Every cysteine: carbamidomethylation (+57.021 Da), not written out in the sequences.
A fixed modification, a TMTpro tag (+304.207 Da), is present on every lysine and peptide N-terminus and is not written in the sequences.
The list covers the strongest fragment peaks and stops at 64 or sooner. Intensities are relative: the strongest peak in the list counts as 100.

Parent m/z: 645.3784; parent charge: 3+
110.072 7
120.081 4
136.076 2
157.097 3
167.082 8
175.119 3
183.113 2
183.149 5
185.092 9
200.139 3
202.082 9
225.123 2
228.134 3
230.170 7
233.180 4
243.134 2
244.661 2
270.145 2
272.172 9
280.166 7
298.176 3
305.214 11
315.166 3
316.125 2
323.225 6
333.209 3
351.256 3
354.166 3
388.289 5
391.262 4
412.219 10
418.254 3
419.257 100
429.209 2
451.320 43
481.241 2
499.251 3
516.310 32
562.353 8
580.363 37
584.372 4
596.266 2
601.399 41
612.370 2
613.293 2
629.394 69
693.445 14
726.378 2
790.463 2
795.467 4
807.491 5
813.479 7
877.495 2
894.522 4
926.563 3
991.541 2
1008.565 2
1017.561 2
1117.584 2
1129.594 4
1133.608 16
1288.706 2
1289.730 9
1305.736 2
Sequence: NPIPSLNSNLEK (0.99)
Modified residues: only the fixed ones | Chemical formula: C73[13C]14H146N18[15N]4O26 | Monoisotopic mass: 1933.1130 Da | Matched intensity: 81% | Bonds covered: 10 of 11 | Protein match: Chloride intracellular channel protein (CLIC1, A0A9F2WHD1) | Protein positions: 89-100 | Species: Python bivittatus | Observed mass: 1933.113 Da | Stretches of unproven order: P4-S5
Annotated peaks: int. PS-CO (157.097); int. PS-H2O (167.082); int. PS (185.092); int. LN-CO (200.139); int. NS (202.082); int. LE-H2O (225.123); int. LN (228.134); int. LE (243.134); int. IPS-H2O (280.166); int. IPS (298.176); intact tag (305.214); int. SLN (315.166); int. NSN (316.125); a1 (391.262); int. PSLN (412.219); b1 (419.257); int. LNSN (429.209); y1 (451.320); int. PSLNS (499.251); b2 (516.310); y2-H2O (562.353); y2 (580.363); a3 (601.399); b3-NH3 (612.370); int. PSLNSN (613.293); b3 (629.394); y3 (693.445); y4-NH3 (790.463); b5-H2O (795.467); y4 (807.491); b5 (813.479); y5-NH3 (877.495); y5 (894.522); b6 (926.563); y6-NH3 (991.541); y6 (1008.565); y9-NH3 (1288.706); y9 (1305.736)

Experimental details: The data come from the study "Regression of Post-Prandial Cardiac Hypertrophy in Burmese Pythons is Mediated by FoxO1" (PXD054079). Species: Python bivittatus. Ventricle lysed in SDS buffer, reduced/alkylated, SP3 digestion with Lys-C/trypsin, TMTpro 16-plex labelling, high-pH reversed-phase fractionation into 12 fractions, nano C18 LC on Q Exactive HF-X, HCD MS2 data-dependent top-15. The sample: material: heart ventricle tissue; mixed: pooled feeding timepoints (TMT multiplex). Digested with trypsin. Mass spectrometer used: Q Exactive HF-X. Fragment peaks have been charge-reduced to 1+ wherever their charge could be determined.